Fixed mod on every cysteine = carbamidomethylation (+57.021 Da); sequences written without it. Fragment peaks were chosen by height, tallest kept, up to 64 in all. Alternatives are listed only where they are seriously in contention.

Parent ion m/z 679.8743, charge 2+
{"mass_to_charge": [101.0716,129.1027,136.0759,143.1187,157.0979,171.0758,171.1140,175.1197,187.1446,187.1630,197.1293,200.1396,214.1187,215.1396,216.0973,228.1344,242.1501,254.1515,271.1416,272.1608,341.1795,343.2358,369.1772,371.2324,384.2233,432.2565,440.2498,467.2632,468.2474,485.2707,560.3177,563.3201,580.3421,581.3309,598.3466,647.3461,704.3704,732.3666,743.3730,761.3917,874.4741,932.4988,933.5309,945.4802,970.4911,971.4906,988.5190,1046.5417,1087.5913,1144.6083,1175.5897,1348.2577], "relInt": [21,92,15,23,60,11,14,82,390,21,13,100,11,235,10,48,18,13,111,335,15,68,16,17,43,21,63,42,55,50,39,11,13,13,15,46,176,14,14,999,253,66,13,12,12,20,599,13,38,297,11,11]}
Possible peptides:
  TLGVNIGGSGASAVR 99%
Modifications: none; Formula: C56H99N19O20; Matched intensity: 92%; Backbone bonds with an ion: 10 of 14; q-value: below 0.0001; Observed mass: 1357.734 Da; Order not shown by the fragments: T1-L2, G10-A11, S12-V14
Ion assignments: 761.39 = y9, 988.52 = y11, 187.14 = a2, 272.16 = b3, 1144.61 = y13, 874.47 = y10, 215.14 = b2, 704.37 = y8, 271.14 = int(GVN), 200.14 = int(NI-CO), 129.10 = int(GV-CO), 175.12 = y1, 343.24 = a4, 157.10 = int(GV), 468.25 = b5-NH3, 485.27 = b5, 228.13 = int(NI), 647.35 = y7, 384.22 = int(LGVN), 467.26 = b5-H2O, 560.32 = y6, 1087.59 = y12, 143.12 = int(LG-CO), 432.26 = y4, 971.49 = y11-NH3, 371.23 = b4, 171.11 = int(LG), 743.37 = y9-H2O, 581.33 = b6-NH3, 580.34 = b6-H2O, 197.13 = b2-H2O, 254.15 = b3-H2O, 214.12 = int(VN), 216.10 = int(SGA)

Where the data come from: Taxonomy: Verticillium dahliae JR2. Recorded for this sample: strain: JR2; material: mycelium; medium: potato dextrose medium; time: 72 h growth; extract: GFP-Trap affinity pull-down. Digest: trypsin. MS instrument: Q Exactive HF. Peaks come from MaxQuant's processed lists, in which most multiply charged fragments are given as 1+.